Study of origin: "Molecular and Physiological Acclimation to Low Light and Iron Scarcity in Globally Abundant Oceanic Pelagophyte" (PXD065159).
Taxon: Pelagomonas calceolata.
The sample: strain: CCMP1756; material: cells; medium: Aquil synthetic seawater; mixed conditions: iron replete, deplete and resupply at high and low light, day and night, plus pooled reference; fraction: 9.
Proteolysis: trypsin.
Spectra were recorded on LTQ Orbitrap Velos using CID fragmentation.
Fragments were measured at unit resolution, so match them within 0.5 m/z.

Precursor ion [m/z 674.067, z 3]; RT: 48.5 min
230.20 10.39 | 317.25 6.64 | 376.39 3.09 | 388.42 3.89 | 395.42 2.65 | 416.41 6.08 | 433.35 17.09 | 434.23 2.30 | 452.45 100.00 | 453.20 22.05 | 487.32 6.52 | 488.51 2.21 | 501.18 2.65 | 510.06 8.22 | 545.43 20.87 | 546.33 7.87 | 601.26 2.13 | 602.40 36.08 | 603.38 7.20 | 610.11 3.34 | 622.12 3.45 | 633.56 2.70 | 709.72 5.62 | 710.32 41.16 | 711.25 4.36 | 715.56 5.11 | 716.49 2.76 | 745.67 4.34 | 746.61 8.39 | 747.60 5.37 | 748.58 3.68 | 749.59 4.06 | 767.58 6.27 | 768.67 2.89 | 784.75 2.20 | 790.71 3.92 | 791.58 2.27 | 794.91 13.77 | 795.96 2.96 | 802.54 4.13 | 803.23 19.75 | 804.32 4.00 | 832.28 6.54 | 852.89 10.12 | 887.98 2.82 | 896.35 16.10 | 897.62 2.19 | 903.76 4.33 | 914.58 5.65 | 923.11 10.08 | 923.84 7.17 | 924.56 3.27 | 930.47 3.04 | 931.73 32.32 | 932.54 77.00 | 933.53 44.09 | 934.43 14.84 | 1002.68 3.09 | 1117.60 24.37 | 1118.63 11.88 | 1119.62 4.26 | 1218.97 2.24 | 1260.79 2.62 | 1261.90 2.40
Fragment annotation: 452.45 y4++ | 710.32 y9++ | 602.40 b4 | 931.73 b7 | 1117.60 b9 | 545.43 y6++ | 803.23 y11++ | 433.35 y2 | 794.91 b11++ | 1118.63 b9 13C | 852.89 y12++ | 510.06 y5++ | 603.38 b4 13C | 317.25 b1 | 487.32 b3 | 767.58 y10++ | 715.56 b5 | 903.76 y4 | 802.54 b6 | 790.71 y3 | 388.42 a2 | 610.11 y7++ | 376.39 y1 | 1002.68 b8 | 716.49 b5 13C | 434.23 y2 13C | 791.58 y3 13C | 488.51 b3 13C
ID: (+229.16)-SVADLSEADLK(+229.16)GK(+229.16)
Reliability: 99%
Not ruled out: n/a
PTMs: a TMT 6/10/11-plex tag on the N-terminus, a TMT 6/10/11-plex tag on K11 and a TMT 6/10/11-plex tag on K13 | Formula: C80[13C]12H157N18[15N]3O28 | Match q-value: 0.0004 | Precursor neutral mass: 2019.179 Da | Order not fixed by the main ion series: none